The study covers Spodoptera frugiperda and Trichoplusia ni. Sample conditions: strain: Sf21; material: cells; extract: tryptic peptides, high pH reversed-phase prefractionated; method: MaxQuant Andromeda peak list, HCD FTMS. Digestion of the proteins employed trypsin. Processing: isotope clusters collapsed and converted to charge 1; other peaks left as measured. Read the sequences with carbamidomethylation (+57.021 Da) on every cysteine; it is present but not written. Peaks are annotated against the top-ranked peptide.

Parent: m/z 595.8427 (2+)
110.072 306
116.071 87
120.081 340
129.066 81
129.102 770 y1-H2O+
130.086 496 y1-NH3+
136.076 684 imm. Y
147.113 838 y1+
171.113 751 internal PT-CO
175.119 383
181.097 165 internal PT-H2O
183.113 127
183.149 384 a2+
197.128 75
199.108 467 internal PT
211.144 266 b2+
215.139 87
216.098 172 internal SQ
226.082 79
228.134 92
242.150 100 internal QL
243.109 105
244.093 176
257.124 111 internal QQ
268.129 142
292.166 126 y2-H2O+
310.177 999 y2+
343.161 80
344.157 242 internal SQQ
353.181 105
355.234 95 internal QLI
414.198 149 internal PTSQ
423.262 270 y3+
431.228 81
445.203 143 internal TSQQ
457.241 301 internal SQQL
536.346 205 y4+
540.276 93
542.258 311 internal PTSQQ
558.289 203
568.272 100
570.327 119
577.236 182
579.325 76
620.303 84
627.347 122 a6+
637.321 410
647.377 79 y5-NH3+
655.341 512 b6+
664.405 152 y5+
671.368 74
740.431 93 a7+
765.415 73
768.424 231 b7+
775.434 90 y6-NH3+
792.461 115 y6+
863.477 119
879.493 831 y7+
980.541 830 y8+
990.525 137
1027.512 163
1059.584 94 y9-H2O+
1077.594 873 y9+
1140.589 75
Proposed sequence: IPTSQQLIYK - 0.99
Molecular formula: C55H91N13O16
Backbone bonds with an ion: 9 of 9
Neutral mass: 1189.671 Da
Order not fixed by the main ion series: none